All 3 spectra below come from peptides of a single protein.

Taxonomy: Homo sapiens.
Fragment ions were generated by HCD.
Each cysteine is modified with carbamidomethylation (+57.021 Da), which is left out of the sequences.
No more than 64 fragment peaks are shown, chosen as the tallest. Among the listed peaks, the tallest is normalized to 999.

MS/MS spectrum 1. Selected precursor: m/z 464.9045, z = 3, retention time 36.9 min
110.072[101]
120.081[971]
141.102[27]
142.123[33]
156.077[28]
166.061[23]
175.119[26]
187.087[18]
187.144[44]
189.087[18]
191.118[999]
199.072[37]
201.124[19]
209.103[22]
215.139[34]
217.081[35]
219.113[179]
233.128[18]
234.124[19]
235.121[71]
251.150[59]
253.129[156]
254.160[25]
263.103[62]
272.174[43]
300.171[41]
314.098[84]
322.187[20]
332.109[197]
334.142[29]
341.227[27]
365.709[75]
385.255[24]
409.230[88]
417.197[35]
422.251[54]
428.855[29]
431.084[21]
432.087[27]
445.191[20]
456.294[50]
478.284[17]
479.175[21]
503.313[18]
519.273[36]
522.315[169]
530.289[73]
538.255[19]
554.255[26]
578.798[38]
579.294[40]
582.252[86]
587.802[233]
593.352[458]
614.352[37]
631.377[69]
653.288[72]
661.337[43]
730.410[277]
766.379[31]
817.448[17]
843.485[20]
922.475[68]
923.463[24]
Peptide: AFDTDIHALRPH
Estimated probability: 99%
Interpreted peaks: 156.077 -> y1, 253.129 -> y2, 409.230 -> y3, 522.315 -> y4, 593.352 -> y5, 730.410 -> y6, 365.709 -> y6(2+), 422.251 -> y7(2+), 530.289 -> y9(2+), 587.802 -> y10(2+), 661.337 -> y11(2+), 219.113 -> b2, 334.142 -> b3, 235.121 -> y2-18, 578.798 -> y10-18(2+), 579.294 -> y10-17(2+), 191.118 -> a2, 189.087 -> internal DT-28, 199.072 -> internal DT-18, 209.103 -> internal HA, 217.081 -> internal DT, 251.150 -> internal IH, 254.160 -> internal RP, 263.103 -> internal FD, 314.098 -> internal DTD-18, 322.187 -> internal IHA, 332.109 -> internal DTD, 341.227 -> internal ALR, 445.191 -> internal DTDI, 479.175 -> internal FDTD, 110.072 -> imm(H), 120.081 -> imm(F)

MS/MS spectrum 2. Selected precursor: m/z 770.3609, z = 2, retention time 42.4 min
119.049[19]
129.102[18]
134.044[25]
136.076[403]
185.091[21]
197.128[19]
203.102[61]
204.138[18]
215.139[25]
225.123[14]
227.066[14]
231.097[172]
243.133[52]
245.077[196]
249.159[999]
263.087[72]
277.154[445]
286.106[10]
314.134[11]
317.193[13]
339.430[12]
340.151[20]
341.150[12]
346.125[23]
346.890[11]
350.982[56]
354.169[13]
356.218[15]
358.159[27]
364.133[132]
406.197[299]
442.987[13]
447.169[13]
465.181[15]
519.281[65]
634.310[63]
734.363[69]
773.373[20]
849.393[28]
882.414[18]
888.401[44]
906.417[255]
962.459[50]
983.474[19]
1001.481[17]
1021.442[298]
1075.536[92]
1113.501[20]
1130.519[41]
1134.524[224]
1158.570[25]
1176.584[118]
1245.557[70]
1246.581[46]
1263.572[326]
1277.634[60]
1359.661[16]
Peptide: YIELDGDRLTTED
Estimated probability: 99%
Interpreted peaks: 134.044 -> y1, 263.087 -> y2, 364.133 -> y3, 465.181 -> y4, 734.363 -> y6, 849.393 -> y7, 906.417 -> y8, 1021.442 -> y9, 1134.524 -> y10, 1263.572 -> y11, 277.154 -> b2, 406.197 -> b3, 519.281 -> b4, 634.310 -> b5, 962.459 -> b8, 1075.536 -> b9, 1176.584 -> b10, 1277.634 -> b11, 245.077 -> y2-18, 346.125 -> y3-18, 447.169 -> y4-18, 888.401 -> y8-18, 1245.557 -> y11-18, 1158.570 -> b10-18, 249.159 -> a2, 185.091 -> internal TT-18, 197.128 -> internal LT-18, 203.102 -> internal TT, 215.139 -> internal LT, 225.123 -> internal IE-18, 231.097 -> internal TE, 243.133 -> internal IE, 340.151 -> internal ELD-18, 356.218 -> internal IEL, 358.159 -> internal ELD, 136.076 -> imm(Y)

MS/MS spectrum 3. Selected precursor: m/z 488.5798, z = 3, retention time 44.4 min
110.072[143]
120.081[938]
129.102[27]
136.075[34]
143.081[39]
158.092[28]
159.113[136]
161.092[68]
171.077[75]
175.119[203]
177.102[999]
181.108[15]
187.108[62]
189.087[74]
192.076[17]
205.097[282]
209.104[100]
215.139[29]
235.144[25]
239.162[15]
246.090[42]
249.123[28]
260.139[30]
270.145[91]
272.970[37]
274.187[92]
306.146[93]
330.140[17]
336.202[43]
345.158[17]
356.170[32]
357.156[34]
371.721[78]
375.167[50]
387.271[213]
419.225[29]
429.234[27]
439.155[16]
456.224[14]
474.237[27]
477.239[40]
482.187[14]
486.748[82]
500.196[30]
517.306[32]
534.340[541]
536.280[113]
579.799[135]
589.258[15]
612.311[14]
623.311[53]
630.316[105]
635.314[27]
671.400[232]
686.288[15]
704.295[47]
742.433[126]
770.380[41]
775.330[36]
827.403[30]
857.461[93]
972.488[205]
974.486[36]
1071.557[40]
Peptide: GFTSVDDAHFLVR
Estimated probability: 99%
Interpreted peaks: 175.119 -> y1, 274.187 -> y2, 387.271 -> y3, 534.340 -> y4, 671.400 -> y5, 336.202 -> y5(2+), 742.433 -> y6, 371.721 -> y6(2+), 857.461 -> y7, 429.234 -> y7(2+), 972.488 -> y8, 486.748 -> y8(2+), 1071.557 -> y9, 536.280 -> y9(2+), 579.799 -> y10(2+), 630.316 -> y11(2+), 205.097 -> b2, 306.146 -> b3, 158.092 -> y1-17, 375.167 -> b4-18, 474.237 -> b5-18, 589.258 -> b6-18, 704.295 -> b7-18, 775.330 -> b8-18, 177.102 -> a2, 159.113 -> internal SV-28, 161.092 -> internal TS-28, 171.077 -> internal TS-18, 181.108 -> internal AH-28, 187.108 -> internal SV, 189.087 -> internal TS, 209.104 -> internal AH, 249.123 -> internal FT, 356.170 -> internal AHF, 439.155 -> internal DDAH, 110.072 -> imm(H), 120.081 -> imm(F)

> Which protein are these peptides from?
Histidine ammonia-lyase (HAL, P42357).

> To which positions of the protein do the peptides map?
GFTSVDDAHFLVR (44-56), YIELDGDRLTTED (113-125), AFDTDIHALRPH (347-358).

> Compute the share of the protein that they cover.
Residues covered: 38; residues in the protein: 657; coverage: 6%.